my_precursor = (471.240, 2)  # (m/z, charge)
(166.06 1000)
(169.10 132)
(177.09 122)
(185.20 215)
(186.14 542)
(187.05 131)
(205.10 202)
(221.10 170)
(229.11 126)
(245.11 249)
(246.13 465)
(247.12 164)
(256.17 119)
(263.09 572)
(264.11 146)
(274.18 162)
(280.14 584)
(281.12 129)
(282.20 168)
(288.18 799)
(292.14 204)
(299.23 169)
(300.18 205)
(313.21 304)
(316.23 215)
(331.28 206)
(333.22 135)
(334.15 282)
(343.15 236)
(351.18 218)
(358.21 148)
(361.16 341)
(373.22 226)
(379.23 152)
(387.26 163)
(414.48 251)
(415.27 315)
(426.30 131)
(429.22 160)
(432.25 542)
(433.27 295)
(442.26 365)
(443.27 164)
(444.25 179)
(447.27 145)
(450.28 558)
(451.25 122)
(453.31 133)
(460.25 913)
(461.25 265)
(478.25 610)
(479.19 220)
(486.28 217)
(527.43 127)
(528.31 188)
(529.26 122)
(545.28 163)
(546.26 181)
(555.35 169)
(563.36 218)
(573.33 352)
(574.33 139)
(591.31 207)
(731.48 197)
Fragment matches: y1 (166.06); a2 (177.09); b2 (205.10); b3-18 (274.18); y2 (280.14); b3 (292.14); y3-18 (333.22); y3-17 (334.15); y3 (351.18); b4-18 (361.16); b4 (379.23); y4-17 (447.27); b5-18 (460.25); b5-18 M+1 (461.25); b5 (478.25); b5 M+1 (479.19); y5-17 (546.26); y5 (563.36); b6-18 (573.33); b6-18 M+1 (574.33); b6 (591.31)
Call: FGSSVIANF, probability 99%
Modified residues: none; Molecular formula: C44H64N10O13; Theoretical neutral mass: 940.4654 Da; Neutral mass: 940.465 Da; Peptide ends: one end was not made by the enzyme

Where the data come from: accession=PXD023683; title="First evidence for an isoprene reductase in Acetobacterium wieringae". Conditions of this sample: organism: enrichment culture (Acetobacterium wieringae and Comamonas sp.); material: cells; medium: H2/bicarbonate minimal medium; treatment: no isoprene; time: 10 days. The protease here was trypsin. The measurements used Orbitrap Fusion Lumos as the mass spectrometer and HCD for fragmentation. Expect fragment mass errors of up to 0.5 m/z.